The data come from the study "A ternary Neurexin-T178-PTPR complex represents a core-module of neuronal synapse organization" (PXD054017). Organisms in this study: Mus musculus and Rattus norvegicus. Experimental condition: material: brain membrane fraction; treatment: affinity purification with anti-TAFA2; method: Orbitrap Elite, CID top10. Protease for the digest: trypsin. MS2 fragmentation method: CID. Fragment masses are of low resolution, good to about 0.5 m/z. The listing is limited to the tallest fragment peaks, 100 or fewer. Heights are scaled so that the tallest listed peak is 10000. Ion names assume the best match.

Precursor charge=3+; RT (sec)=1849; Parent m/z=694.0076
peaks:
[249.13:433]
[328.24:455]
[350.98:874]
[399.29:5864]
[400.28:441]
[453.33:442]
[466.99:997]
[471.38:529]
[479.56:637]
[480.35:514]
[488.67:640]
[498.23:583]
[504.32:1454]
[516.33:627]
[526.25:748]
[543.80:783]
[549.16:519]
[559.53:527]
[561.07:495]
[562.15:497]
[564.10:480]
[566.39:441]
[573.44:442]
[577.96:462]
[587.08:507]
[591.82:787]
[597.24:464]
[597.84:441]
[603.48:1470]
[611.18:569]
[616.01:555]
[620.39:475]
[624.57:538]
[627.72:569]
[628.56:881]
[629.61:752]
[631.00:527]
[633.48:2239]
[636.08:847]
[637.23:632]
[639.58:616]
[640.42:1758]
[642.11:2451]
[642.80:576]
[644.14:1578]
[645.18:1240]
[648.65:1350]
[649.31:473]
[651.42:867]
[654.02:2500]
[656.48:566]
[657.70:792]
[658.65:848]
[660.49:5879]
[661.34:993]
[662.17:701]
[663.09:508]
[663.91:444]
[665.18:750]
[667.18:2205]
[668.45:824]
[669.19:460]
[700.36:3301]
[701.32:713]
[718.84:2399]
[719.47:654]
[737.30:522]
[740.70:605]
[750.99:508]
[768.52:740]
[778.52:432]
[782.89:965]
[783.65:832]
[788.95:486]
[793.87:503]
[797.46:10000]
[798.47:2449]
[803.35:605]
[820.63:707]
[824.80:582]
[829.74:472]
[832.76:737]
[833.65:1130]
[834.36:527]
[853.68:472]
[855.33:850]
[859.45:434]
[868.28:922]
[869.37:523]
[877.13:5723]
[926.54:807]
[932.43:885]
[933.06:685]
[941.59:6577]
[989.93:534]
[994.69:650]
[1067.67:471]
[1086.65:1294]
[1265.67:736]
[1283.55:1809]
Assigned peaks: [(504.32, "y4"), (603.48, "y5 +V"), (700.36, "y6 +P"), (350.98, "y6^2"), (797.46, "y7 +P"), (926.54, "y8 +Q[+0.9840]"), (1086.65, "y9 +C[+57.0215]"), (543.80, "y9^2"), (642.11, "y11^2 +PV"), (718.84, "y13^2 +PG"), (782.89, "y14^2 +K"), (833.65, "y15^2 +T"), (877.13, "y16^2 +S"), (941.59, "y17^2 +E"), (660.49, "y18^3 +P"), (328.24, "b3 +TPE"), (516.33, "b5 +ST"), (644.14, "b6 +K"), (994.69, "b10"), (577.96, "b11^2 +C[+57.0215]"), (1283.55, "b12 +Q[+0.9840]"), (788.95, "b15^2 +PPV"), (399.29, "y3-H2O or y7^2"), (701.32, "y6 isotope")]
Assignment: TPESTKPGPVC[+57.0215]Q[+0.9840]PPVSQNR
Match probability: 99%
PTMs: carbamidomethylation on C11 and deamidation on Q12
Error: -2.2 ppm
Intensity explained: 51%
Bonds covered: 13 of 18
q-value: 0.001
Precursor neutral mass: 2079.001 Da